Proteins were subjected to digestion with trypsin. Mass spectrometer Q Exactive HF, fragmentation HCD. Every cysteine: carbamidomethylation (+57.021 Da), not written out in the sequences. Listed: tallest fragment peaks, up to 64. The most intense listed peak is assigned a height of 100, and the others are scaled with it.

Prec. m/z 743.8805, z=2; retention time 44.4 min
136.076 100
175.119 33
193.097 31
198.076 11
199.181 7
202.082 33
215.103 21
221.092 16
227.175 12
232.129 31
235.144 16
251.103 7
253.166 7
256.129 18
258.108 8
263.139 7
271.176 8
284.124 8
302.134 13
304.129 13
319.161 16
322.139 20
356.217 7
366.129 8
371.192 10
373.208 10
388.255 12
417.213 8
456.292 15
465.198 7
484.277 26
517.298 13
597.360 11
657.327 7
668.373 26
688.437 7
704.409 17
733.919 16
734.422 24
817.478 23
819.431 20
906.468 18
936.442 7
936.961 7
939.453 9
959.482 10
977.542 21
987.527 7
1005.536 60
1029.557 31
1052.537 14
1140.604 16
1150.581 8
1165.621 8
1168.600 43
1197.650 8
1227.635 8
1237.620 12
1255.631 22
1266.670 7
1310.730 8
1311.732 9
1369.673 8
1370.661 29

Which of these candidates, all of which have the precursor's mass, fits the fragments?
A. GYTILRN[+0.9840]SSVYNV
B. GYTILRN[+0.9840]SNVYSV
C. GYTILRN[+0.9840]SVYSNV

Choice C (GYTILRN[+0.9840]SVYSNV).

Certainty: confident, 99%
Assignments: [(232.129, "y2"), (319.161, "y3"), (939.453, "y8"), (1052.537, "y9"), (1165.621, "y10"), (1266.670, "y11"), (221.092, "b2"), (322.139, "b3"), (704.409, "b6"), (819.431, "b7"), (906.468, "b8"), (1005.536, "b9"), (1168.600, "b10"), (1255.631, "b11"), (1369.673, "b12"), (215.103, "y2-NH3"), (302.134, "y3-NH3"), (465.198, "y4-NH3"), (304.129, "b3-H2O"), (417.213, "b4-H2O"), (987.527, "b9-H2O"), (1150.581, "b10-H2O"), (1237.620, "b11-H2O"), (193.097, "a2"), (977.542, "a9"), (1140.604, "a10"), (1227.635, "a11"), (199.181, "int. IL-CO"), (202.082, "int. SN"), (227.175, "int. IL"), (235.144, "int. VY-CO"), (251.103, "int. YS"), (263.139, "int. VY"), (136.076, "immonium Y")]